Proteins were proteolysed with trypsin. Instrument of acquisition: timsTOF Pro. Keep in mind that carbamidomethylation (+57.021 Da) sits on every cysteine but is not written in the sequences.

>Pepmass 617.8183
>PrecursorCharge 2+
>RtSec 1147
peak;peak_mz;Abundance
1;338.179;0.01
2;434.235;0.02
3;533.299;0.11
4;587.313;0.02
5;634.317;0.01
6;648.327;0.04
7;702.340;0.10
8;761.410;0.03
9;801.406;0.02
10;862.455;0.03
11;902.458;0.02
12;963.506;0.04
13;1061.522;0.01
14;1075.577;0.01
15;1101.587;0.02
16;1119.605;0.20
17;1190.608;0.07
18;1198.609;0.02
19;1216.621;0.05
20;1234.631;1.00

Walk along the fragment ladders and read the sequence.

With a charge of 2+, the precursor at m/z 617.8183 amounts to 1233.622 Da as a neutral molecule.

The y ladder begins at 19.018 (water plus a proton) and is read from the C-terminus:
y? 434.235: +415.217 = an open gap
y? 533.299: +99.064 = V
y? 648.327: +115.028 = D
y? 761.410: +113.083 = L/I
y? 862.455: +101.045 = T
y? 963.506: +101.051 = T
y? 1119.605: +156.099 = R
Between the last y ion and the whole peptide (MH+): 115.02 = D

b series from the N-terminal end, starting value H+ (1.007):
b? 587.313: +586.306 = an open gap
b? 702.340: +115.027 = D
b? 801.406: +99.066 = V
b? 902.458: +101.052 = T
From: last b ion; to: whole peptide (MH+ - H2O); difference: 314.16 = a gap, perhaps K + W

These singly charged ions give only part of the sequence: DRTTLDVT[314.16]. L = Leu or Ile.

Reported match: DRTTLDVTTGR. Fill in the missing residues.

- TGR: calculated 314.170, observed 314.16
Its calculated mass is 1233.631 Da, and the precursor gives 1233.622.

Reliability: confident
Interpreted peaks:
1234.631 precursor
1119.605 y_10
533.299 y_5
702.340 b_6
963.506 y_9
648.327 y_6
862.455 y_8
761.410 y_7
587.313 b_5
801.406 b_7
434.235 y_4
1101.587 y_10-H2O
902.458 b_8